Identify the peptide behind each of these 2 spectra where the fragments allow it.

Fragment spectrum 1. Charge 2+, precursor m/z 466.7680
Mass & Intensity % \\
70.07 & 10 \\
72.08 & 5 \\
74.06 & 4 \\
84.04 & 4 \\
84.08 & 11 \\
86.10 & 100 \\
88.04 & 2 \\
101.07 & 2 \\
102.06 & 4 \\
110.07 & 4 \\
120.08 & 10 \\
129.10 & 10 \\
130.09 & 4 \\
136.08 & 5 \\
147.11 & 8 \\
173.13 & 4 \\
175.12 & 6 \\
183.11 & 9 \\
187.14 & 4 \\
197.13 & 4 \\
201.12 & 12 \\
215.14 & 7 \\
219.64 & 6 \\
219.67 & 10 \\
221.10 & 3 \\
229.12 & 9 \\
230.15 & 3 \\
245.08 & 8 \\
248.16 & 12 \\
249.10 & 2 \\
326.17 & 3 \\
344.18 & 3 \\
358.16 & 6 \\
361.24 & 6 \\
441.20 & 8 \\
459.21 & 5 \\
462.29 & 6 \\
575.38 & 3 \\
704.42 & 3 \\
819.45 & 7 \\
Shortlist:
  IDETLTIK (fair)
  IDETLITK (speculative)
The peaks leave doubt about the order of one residue pair.
Marked peaks for the leading candidate: immonium T = 74.06; immonium E-H2O = 84.04; immonium K-NH3 = 84.08; immonium L/I = 86.10; immonium D = 88.04; immonium E = 102.06; y1-H2O = 129.10; y1-NH3 = 130.09; y1 = 147.11; internal-TL-CO = 187.14; internal-TL-H2O = 197.13; a2 = 201.12; internal-TL = 215.14; b2 = 229.12; internal-DE = 245.08; internal-ETL-H2O = 326.17; internal-ETL = 344.18; b3 = 358.16; y3 = 361.24; b4-H2O = 441.20; b4 = 459.21; y5 = 575.38; y6 = 704.42; y7 = 819.45

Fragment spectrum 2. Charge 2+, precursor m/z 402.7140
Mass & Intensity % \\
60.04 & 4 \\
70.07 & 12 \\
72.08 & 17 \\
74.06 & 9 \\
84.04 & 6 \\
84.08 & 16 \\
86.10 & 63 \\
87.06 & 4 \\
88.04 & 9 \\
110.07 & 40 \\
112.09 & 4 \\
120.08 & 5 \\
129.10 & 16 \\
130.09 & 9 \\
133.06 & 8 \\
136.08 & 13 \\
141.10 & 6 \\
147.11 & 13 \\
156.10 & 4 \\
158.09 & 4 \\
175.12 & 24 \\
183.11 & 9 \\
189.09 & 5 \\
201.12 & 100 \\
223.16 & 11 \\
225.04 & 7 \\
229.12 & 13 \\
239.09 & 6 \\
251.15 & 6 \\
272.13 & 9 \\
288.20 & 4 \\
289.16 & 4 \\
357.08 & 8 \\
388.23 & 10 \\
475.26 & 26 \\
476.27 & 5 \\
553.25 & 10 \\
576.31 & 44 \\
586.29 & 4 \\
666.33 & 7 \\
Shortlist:
  DLTSVNR (good)
Marked peaks: immonium S = 60.04; immonium V = 72.08; immonium T = 74.06; immonium L/I = 86.10; immonium N = 87.06; a1 = 88.04; immonium R-NH3 = 112.09; y1-NH3 = 158.09; y1 = 175.12; internal-TS = 189.09; a2 = 201.12; b2 = 229.12; y2-NH3 = 272.13; y2 = 289.16; y3 = 388.23; y4 = 475.26; y5 = 576.31

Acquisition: Digested with trypsin. Run on Q Exactive HF, fragmented with HCD.